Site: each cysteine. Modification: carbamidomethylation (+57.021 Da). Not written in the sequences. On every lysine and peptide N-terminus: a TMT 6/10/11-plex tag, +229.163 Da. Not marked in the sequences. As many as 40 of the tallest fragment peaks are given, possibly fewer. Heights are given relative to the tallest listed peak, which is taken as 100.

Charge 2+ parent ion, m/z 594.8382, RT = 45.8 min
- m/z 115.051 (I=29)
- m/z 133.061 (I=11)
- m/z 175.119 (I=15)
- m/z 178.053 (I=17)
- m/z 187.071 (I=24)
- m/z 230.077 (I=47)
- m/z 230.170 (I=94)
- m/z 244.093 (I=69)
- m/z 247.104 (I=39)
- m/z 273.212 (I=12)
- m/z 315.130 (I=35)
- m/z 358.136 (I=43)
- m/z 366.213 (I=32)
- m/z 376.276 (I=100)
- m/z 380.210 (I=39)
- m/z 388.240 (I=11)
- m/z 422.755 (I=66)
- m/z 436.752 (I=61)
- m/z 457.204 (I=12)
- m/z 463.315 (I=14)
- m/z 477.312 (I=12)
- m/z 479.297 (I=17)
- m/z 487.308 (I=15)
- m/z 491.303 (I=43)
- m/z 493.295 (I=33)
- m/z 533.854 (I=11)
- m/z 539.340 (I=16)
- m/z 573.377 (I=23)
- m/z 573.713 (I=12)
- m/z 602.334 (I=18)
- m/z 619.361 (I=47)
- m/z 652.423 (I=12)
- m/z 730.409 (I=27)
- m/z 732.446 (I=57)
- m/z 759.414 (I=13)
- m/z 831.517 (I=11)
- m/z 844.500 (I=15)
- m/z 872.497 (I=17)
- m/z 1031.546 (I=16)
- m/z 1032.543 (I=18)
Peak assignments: 175.119 y(1) +R; 388.240 b(2) +AS; 487.308 b(3) +V; 730.409 b(5) +WG; 273.212 a(1); 230.170 intact tag
First choice: ASVWGINGR
Probability: 0.90
Runners-up: nothing close
Molecular formula: C50[13C]4H86N15[15N]O14; Calculated mass: 1187.6614 Da; Explained intensity: 14%; Backbone bonds with an ion: 4 of 8; Order taken from the database: A1-S2, W4-G5, I6-G8

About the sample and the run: The proteins had been digested by trypsin.